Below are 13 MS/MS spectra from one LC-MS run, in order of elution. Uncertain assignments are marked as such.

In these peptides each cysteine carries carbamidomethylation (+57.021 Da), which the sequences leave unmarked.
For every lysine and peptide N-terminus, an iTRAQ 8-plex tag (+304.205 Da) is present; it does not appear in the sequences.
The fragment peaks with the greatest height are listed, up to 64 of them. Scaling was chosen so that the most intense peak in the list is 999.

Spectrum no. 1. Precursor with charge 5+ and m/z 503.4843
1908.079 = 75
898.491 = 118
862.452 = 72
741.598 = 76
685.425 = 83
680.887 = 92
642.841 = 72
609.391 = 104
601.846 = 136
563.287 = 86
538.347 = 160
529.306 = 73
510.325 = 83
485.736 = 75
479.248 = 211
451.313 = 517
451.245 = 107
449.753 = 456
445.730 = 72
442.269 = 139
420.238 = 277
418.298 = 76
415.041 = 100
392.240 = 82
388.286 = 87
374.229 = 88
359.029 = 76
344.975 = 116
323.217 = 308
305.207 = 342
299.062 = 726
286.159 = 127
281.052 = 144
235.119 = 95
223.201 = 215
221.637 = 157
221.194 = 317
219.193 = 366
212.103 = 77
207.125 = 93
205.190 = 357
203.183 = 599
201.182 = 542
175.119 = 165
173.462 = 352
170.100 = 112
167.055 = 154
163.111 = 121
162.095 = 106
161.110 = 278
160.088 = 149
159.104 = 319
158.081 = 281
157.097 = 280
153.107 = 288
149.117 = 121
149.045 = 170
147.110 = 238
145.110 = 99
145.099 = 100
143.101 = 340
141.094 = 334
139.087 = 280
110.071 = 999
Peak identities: none made
Leading candidate: no confident match

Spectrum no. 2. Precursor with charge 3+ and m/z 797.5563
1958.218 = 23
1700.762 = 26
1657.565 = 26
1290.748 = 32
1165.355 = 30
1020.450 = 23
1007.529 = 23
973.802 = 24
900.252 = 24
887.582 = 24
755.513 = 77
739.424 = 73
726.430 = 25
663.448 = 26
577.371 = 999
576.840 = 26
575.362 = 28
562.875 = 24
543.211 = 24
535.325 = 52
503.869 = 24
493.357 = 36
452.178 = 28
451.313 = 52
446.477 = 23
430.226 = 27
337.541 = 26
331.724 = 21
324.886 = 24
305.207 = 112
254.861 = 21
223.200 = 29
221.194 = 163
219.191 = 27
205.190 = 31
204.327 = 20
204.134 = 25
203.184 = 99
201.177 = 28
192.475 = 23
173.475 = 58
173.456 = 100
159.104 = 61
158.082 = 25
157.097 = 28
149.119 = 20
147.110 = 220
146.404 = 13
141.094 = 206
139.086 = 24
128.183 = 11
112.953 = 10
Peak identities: none made
Leading candidate: no confident match

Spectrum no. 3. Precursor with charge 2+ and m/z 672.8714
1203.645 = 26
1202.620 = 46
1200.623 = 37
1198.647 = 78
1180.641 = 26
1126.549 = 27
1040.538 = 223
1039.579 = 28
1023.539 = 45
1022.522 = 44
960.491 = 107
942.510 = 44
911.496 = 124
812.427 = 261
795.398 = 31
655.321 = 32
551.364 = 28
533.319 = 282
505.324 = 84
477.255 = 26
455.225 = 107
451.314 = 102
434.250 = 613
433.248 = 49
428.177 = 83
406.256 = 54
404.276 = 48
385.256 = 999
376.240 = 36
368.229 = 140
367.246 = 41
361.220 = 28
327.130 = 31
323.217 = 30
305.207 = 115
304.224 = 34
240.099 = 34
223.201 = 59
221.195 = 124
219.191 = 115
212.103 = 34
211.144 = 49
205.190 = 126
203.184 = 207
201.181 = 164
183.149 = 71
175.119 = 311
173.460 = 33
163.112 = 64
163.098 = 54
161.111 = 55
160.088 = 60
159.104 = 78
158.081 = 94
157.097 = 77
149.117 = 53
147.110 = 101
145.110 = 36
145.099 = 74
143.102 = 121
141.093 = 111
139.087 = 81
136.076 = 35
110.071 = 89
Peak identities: 175.119: y1, 385.256: y3, 812.427: y7, 911.496: y8, 533.319: b2, 960.491: b6, 367.246: y3-H2O, 368.229: y3-NH3, 795.398: y7-NH3, 505.324: a2, 183.149: internal PI-CO, 211.144: internal PI, 212.103: internal PN, 428.177: internal PNTD
Leading candidate: EVPNTDPIR 0.55 / anything else 0.45

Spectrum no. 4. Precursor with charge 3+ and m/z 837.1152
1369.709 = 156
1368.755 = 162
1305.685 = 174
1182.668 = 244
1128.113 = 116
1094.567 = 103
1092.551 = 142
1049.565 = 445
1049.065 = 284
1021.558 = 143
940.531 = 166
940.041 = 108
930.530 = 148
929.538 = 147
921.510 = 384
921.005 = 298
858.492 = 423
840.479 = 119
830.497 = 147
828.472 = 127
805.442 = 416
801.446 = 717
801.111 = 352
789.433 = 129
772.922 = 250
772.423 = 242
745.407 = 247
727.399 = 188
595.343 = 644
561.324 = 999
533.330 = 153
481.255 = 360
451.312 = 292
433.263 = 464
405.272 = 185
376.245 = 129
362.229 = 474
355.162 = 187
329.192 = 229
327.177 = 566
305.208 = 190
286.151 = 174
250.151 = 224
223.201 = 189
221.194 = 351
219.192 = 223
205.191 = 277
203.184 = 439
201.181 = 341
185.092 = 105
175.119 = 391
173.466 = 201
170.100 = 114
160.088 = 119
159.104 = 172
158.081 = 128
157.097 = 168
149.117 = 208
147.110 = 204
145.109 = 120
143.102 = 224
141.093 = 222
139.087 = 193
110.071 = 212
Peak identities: none made
Leading candidate: not identified

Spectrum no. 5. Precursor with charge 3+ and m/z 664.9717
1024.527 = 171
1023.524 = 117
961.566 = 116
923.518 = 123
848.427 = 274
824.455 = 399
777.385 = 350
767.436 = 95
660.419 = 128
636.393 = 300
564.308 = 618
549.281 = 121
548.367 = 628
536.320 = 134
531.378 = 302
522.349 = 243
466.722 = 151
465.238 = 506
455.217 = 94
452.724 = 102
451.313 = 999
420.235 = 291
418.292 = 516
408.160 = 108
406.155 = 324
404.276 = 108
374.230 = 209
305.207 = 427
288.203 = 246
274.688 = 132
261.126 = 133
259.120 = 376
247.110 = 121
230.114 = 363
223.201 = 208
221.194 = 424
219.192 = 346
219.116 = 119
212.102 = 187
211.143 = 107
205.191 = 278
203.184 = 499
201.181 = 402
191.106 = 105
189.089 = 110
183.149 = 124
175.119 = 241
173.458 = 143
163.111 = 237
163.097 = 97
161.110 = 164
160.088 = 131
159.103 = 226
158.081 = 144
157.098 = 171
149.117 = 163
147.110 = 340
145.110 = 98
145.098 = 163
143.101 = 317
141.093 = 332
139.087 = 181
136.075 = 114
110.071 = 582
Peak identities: none made
Leading candidate: unknown

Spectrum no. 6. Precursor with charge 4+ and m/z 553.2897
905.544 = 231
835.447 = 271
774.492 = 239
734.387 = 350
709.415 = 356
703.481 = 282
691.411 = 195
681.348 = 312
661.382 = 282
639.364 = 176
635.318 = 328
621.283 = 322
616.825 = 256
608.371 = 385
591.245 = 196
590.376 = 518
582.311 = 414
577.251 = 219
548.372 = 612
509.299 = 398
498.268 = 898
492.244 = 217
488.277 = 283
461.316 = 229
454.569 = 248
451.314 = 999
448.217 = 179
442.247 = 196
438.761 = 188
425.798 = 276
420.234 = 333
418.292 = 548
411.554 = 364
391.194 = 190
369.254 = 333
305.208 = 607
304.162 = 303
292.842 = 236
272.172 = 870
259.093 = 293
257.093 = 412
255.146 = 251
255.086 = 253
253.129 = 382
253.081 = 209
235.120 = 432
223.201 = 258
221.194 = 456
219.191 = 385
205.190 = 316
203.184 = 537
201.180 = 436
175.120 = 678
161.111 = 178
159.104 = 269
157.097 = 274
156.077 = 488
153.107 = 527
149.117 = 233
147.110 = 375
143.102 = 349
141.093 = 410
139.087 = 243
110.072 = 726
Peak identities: none made
Leading candidate: none found

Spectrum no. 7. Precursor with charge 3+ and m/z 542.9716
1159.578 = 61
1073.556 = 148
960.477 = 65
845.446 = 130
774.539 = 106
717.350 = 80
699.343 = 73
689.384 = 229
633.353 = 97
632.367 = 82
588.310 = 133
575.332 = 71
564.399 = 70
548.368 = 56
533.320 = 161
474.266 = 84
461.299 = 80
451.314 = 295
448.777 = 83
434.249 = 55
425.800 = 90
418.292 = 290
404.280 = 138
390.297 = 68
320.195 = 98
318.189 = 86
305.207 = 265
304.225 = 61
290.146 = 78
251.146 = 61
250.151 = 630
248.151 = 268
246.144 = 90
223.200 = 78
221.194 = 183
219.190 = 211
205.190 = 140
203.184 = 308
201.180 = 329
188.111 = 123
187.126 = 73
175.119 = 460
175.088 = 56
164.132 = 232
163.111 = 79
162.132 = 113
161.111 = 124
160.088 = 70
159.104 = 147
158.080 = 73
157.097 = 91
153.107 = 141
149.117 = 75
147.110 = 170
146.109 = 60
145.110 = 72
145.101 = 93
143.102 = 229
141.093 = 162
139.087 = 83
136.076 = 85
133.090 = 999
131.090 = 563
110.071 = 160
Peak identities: none made
Leading candidate: unknown

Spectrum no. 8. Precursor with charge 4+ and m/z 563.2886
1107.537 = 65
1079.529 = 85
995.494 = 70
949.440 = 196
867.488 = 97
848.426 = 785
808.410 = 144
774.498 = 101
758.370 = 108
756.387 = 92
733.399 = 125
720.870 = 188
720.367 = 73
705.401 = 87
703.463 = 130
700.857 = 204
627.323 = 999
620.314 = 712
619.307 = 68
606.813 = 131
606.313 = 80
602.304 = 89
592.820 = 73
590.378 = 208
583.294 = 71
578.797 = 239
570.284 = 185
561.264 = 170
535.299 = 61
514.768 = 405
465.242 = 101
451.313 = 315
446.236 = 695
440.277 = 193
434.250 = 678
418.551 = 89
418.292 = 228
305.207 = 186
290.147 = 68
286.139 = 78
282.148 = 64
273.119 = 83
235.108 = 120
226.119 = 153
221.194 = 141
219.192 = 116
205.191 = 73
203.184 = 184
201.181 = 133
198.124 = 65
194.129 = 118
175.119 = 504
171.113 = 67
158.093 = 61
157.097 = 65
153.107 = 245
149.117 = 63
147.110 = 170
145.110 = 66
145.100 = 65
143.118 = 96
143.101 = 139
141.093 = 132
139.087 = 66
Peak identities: none made
Leading candidate: none found

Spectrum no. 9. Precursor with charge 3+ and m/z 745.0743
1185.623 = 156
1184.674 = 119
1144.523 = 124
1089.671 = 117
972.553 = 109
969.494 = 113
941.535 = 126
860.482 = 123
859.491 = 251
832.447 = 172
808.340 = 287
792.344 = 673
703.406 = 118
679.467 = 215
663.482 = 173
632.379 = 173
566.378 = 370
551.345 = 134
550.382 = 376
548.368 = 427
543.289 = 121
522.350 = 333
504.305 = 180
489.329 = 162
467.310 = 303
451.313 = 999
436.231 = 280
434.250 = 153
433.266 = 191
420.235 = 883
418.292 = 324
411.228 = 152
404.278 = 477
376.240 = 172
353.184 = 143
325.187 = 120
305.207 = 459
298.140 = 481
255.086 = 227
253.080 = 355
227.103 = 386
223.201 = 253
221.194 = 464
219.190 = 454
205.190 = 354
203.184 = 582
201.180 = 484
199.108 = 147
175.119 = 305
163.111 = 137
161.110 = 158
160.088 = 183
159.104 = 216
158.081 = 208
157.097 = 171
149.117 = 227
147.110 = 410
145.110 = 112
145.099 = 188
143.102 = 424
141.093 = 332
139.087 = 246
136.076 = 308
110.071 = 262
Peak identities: none made
Leading candidate: unknown

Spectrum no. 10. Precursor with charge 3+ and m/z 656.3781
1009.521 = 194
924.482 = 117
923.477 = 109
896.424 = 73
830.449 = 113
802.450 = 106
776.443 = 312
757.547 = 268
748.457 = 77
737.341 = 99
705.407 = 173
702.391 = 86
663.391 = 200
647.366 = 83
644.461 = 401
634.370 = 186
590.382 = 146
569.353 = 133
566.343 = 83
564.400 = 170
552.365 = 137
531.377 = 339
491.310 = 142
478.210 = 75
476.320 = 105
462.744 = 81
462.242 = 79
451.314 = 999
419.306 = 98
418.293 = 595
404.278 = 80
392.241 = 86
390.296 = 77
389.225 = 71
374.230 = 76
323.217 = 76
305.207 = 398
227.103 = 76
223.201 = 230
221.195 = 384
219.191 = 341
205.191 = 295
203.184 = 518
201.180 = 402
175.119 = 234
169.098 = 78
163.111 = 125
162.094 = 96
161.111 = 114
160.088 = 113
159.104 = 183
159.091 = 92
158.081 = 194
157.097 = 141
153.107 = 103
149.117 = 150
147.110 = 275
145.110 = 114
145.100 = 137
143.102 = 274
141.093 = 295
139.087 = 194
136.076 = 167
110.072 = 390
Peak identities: 451.314: y1, 552.365: y2, 830.449: y4, 418.293: b1, 531.377: b2, 644.461: b3, 757.547: b4, 476.320: b6^2+, 569.353: b8^2+, 1009.521: y7-CH4SO, 390.296: a1, 110.072: immonium H
Leading candidate: LLLLHGADM(+15.99)MTK 0.45 / LLLLHGADMM(+15.99)TK 0.40

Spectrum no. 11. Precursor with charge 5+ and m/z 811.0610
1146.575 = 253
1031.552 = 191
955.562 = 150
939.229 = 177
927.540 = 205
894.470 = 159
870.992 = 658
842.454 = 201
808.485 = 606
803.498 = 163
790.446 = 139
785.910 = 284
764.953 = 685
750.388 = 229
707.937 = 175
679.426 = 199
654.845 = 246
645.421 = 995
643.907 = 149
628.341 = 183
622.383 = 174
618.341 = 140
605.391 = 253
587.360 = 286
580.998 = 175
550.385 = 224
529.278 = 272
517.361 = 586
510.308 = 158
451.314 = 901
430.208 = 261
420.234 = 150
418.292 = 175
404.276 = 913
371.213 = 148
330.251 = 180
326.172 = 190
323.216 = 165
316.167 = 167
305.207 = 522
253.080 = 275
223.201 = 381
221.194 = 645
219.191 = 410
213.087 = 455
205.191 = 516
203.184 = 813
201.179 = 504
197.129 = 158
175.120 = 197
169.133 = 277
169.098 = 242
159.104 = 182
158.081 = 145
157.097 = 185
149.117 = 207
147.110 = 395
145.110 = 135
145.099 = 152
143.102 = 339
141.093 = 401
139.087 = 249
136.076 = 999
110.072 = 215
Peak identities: none made
Leading candidate: no reliable match

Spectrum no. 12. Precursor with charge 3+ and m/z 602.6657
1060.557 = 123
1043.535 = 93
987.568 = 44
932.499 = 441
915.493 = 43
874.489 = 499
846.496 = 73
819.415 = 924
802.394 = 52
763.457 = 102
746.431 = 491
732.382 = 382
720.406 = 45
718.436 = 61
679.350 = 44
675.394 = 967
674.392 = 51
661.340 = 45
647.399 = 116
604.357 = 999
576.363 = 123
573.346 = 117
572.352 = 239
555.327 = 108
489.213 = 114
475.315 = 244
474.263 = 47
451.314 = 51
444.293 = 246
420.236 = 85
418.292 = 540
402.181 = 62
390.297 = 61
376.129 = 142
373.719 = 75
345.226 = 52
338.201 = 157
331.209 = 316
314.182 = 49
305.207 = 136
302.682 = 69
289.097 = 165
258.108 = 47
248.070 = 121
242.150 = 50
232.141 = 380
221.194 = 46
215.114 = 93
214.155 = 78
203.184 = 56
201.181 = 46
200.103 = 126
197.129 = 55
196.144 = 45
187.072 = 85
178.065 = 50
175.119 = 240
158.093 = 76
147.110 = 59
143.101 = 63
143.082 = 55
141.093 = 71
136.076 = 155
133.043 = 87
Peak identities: none made
Leading candidate: unassigned

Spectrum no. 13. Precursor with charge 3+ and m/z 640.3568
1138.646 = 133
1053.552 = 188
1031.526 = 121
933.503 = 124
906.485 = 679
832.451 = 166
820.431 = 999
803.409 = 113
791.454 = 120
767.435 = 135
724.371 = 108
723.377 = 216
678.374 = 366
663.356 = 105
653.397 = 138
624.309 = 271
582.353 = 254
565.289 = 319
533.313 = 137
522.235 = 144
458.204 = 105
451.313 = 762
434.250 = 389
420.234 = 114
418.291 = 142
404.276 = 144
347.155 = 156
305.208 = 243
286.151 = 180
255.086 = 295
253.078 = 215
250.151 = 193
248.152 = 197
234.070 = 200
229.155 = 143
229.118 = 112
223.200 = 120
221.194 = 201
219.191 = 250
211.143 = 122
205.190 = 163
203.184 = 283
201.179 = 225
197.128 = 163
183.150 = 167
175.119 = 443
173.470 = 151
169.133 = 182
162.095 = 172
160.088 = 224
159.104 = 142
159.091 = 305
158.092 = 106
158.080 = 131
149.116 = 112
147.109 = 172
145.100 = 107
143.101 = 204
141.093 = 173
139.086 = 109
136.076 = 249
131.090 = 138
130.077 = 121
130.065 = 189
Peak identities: 451.313: y1, 582.353: y2, 653.397: y3, 767.435: y4, 434.250: b1, 565.289: b2, 678.374: b3, 791.454: b4, 906.485: b5, 1053.552: b6, 305.208: cleaved tag
Leading candidate: EMLLDFVNAMK 0.99

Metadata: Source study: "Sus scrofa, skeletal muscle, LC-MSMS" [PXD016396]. The sample originates from Sus scrofa domesticus. Weaned piglets were fed a control diet (1.31% lysine), a lysine-deficient diet (0.83%), or a lysine-deficient diet followed by rescue with the control level, to test whether satellite cells and the mTORC1 pathway mediate lysine-driven muscle growth. Longissimus dorsi muscle from day 28 was analysed by 8-plex iTRAQ proteomics, with the three diet groups multiplexed in each run. Recorded for this sample: run type: fraction series; strain: Duroc x Landrace x Large White crossbred; material: longissimus dorsi skeletal muscle; multiplexed diets: control (1.31% lysine), lysine deficiency (0.83% lysine), lysine rescue, pooled reference; fraction: 8. Protease: trypsin. Instrument: Orbitrap Fusion; fragmentation: HCD.